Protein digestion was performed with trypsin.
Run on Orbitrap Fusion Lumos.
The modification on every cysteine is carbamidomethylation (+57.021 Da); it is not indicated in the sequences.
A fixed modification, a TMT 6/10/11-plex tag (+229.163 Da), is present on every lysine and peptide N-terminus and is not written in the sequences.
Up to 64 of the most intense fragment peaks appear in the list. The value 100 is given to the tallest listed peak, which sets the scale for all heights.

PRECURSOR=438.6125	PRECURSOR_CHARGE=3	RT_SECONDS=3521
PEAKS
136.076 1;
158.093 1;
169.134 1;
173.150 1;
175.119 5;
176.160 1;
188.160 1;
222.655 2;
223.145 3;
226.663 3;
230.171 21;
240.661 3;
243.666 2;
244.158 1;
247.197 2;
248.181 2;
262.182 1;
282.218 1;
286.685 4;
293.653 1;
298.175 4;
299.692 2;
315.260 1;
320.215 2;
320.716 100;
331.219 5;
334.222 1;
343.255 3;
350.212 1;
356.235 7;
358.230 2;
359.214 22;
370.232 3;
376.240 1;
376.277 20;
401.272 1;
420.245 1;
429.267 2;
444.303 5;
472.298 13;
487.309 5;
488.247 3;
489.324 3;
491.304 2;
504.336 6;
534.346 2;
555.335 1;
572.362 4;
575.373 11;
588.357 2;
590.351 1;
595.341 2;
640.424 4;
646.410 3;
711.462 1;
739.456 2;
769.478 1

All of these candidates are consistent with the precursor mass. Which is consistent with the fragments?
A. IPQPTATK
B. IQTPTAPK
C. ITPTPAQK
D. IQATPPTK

Candidate C: ITPTPAQK. In terms of matched b and y ions, the counts are 2 for A, 3 for B, 6 for C and 2 for D.

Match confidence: very high, 98%
Annotation:
  376.277 y1
  504.336 y2
  575.373 y3
  343.255 b1
  444.303 b2
  739.456 b5
  487.309 y2-NH3
  244.158 y2-NH3^2
  315.260 a1
  711.462 a5
  230.171 tag ion